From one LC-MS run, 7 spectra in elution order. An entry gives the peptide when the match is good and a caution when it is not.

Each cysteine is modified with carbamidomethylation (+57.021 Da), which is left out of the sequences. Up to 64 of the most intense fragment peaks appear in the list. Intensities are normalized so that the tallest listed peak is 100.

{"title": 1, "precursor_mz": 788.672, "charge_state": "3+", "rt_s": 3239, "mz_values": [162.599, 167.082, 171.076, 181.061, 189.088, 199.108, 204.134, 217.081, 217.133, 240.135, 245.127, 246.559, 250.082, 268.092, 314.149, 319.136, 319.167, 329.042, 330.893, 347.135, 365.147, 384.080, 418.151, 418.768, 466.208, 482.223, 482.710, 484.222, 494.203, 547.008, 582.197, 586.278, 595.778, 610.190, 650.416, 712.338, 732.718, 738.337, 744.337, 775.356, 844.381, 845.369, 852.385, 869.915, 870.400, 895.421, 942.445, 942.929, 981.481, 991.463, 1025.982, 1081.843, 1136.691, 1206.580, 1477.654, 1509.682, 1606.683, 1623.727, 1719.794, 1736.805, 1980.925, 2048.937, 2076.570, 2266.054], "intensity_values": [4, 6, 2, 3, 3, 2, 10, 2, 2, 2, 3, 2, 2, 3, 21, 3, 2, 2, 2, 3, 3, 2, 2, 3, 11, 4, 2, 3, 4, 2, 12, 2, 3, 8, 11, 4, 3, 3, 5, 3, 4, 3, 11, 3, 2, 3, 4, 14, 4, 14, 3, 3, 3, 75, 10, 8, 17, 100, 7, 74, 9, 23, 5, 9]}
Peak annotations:
mz,ion
204.134,y2
319.167,y3
482.223,y4
738.337,y6
852.385,y7
1206.580,y10
1509.682,y13
1623.727,y14
1736.805,y15
942.445,y16++
1980.925,y17
217.081,b2
384.080,b3
1606.683,y14-NH3
1719.794,y15-NH3
610.190,b5-H2O
844.381,b8-H3PO4
189.088,a2
217.133,internal PF-CO
245.127,internal PF
Best candidate: ESS(ph)PFINSTDPEKNQQYDGK
Estimated probability: 0.95
Matched intensity: 61%; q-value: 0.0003; Order taken from the database: E1-S2, S8-D10, P11-K13, G19-K20

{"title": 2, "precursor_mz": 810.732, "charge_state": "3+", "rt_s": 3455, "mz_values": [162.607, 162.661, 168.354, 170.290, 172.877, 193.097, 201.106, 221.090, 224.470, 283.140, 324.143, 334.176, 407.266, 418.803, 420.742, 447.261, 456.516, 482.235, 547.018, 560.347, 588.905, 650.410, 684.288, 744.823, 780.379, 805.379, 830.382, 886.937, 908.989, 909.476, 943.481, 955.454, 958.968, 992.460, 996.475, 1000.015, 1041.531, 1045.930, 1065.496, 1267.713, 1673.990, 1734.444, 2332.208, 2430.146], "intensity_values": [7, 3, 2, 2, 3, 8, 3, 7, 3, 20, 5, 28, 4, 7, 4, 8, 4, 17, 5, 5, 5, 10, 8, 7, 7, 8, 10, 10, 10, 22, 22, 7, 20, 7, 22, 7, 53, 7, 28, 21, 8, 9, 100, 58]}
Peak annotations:
mz,ion
482.235,y4
684.288,y6
996.475,y9
992.460,y17++
221.090,b2
334.176,b3
447.261,b4
560.347,b5
1267.713,b11
1065.496,y10-H3PO4
830.382,y15-H3PO4++
886.937,y16-H3PO4++
943.481,y17-H3PO4++
1000.015,y18-H3PO4++
193.097,a2
Best candidate: GYLLLLTHNNKS(ph)PSKSDYGSR
Estimated probability: 0.90
Matched intensity: 34%; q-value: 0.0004; Order taken from the database: G1-Y2, L6-K11, P13-K15, S16-D17, Y18-R21

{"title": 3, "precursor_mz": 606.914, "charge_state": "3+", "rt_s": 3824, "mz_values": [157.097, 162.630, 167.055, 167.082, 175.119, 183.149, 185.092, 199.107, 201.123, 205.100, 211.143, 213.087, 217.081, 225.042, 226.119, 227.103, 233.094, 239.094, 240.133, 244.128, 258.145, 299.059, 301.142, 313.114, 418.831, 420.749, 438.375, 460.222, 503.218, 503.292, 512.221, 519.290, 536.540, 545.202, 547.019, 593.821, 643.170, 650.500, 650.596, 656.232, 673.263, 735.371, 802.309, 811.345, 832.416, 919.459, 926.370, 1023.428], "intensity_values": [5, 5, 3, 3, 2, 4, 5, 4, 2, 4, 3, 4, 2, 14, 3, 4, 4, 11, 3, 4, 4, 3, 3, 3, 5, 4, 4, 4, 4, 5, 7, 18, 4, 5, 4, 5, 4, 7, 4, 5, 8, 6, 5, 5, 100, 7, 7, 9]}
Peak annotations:
mz,ion
519.290,y4
735.371,y6
832.416,y7
919.459,y8
460.222,y8++
233.094,b2
643.170,b5
258.145,y2-NH3
545.202,b5-H3PO4
673.263,b6-H3PO4
802.309,b7-H3PO4
205.100,a2
157.097,internal SP-CO
167.082,internal SP-H2O
185.092,internal SP
199.107,internal PE-CO
217.081,internal ES
227.103,internal PE
Best candidate: TMS(ph)NEQESPESPFQK
Estimated probability: 0.90
Close rivals: T(ph)MSNEQESPESPFQK - 0.10
Matched intensity: 56%; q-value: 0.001; Order taken from the database: T1-M2, S3-E5, Q6-E7, E10-S11, P12-K15

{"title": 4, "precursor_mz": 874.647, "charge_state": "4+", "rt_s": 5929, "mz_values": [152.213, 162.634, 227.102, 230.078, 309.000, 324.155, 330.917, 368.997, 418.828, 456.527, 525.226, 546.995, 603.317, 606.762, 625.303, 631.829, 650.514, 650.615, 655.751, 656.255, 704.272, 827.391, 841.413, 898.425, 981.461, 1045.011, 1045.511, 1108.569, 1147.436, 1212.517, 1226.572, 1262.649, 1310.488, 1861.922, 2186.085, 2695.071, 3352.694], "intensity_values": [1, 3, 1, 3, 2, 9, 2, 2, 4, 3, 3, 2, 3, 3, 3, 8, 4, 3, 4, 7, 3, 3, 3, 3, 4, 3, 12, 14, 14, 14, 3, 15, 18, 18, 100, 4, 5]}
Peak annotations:
mz,ion
898.425,y7
1108.569,y9
603.317,y10++
1262.649,y11
631.829,y11++
1045.011,y19++
2186.085,y20
1147.436,b9
1310.488,b10
655.751,b10++
704.272,b11++
525.226,b9-H3PO4++
1212.517,b10-H3PO4
606.762,b10-H3PO4++
227.102,internal PE
324.155,internal PPE
Best candidate: RGGWHS(ph)QEEYPPEAGFLPDGPPLSEHELQR
Estimated probability: 0.60
Close rivals: none of these - 0.40

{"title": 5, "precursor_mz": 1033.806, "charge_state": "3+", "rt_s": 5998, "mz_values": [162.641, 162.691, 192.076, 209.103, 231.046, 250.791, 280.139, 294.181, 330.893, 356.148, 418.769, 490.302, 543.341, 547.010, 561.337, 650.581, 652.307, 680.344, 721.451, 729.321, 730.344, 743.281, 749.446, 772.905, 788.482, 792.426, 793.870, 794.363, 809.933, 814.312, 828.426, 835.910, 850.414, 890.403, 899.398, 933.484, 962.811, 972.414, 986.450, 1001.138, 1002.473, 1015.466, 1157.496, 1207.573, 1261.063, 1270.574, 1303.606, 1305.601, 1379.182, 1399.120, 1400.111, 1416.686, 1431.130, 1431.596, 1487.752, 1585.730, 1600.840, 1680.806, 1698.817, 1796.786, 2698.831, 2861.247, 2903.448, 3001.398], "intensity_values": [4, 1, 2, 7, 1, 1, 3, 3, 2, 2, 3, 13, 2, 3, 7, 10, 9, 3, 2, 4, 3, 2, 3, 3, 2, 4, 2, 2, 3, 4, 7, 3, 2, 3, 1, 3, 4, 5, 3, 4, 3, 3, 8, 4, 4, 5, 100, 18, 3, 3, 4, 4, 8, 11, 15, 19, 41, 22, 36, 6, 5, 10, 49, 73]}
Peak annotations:
mz,ion
294.181,y2
490.302,y4
561.337,y5
1303.606,y11
652.307,y11++
1416.686,y12
772.905,y13++
209.103,b2
280.139,b3
749.446,b7
1796.786,b15
933.484,b9-H3PO4
729.321,b13-H3PO4++
1585.730,b14-H3PO4
1698.817,b15-H3PO4
1001.138,prec-H3PO4+++
Best candidate: AHALSRIS(ph)DES(ph)LDKIPEEEEEAPVFK
Estimated probability: 0.65
Close rivals: AHALS(ph)RISDES(ph)LDKIPEEEEEAPVFK - 0.20

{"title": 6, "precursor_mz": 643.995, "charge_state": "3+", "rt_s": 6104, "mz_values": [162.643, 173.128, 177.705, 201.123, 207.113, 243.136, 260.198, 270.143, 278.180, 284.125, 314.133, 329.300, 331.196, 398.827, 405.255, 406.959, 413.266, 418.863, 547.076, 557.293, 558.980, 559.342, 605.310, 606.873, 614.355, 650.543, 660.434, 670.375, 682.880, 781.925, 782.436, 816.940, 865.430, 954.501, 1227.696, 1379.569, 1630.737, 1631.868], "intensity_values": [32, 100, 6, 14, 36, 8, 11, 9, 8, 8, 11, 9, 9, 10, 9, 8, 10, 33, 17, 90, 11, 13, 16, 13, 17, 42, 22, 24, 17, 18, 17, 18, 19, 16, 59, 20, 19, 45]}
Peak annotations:
mz,ion
260.198,y2
660.434,y6
1227.696,y12
614.355,y12++
682.880,y13++
781.925,y15++
865.430,y16++
201.123,b2
1631.868,y16-H3PO4
270.143,b3-H3PO4
605.310,b6-H3PO4
173.128,a2
Best candidate: SIS(ph)PTHPGNEGLSLSLIK
Estimated probability: 0.90
Matched intensity: 41%; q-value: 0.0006; Order taken from the database: S1-I2, P4-T5, P7-L12, S13-L16, I17-K18

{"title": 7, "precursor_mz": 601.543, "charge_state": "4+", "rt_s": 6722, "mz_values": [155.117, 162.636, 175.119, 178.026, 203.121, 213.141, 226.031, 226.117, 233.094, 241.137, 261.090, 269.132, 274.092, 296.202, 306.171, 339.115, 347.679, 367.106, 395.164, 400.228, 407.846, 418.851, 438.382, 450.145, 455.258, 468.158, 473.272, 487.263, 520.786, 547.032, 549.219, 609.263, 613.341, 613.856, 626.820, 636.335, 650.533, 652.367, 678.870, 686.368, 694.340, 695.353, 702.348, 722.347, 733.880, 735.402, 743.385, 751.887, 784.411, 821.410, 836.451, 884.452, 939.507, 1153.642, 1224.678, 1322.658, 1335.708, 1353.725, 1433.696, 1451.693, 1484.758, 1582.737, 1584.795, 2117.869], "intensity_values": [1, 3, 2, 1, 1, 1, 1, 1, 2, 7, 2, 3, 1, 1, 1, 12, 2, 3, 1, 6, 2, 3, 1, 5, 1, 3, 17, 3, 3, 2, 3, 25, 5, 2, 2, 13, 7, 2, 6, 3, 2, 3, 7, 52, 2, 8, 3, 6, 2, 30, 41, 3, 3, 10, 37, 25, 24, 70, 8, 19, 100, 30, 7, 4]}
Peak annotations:
mz,ion
175.119,y1
400.228,y3
487.263,y4
702.348,y7
1322.658,y12
1451.693,y13
1582.737,y14
609.263,b6
722.347,b7
821.410,b8
884.452,y9-H3PO4
520.786,y10-H3PO4++
1153.642,y11-H3PO4
1224.678,y12-H3PO4
1353.725,y13-H3PO4
1433.696,y13-H2O
1484.758,y14-H3PO4
226.117,internal PQ
233.094,internal ME-CO
261.090,internal ME
395.164,internal HGAE
Best candidate: VDHGAEIVMEALRLS(ph)GGTSPQR
Estimated probability: 0.95
Matched intensity: 66%; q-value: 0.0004; Order taken from the database: V1-E6, A11-S15, G16-T18, P20-Q21

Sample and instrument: Sample from Carassius carassius. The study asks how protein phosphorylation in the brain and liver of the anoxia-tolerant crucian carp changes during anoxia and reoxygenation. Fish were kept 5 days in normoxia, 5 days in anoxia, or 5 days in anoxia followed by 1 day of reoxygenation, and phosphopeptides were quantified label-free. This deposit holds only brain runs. Recorded for this sample: material: brain; extract: phosphopeptides (TiO2 enrichment). The digesting enzyme was trypsin. Acquisition instrument: Q Exactive.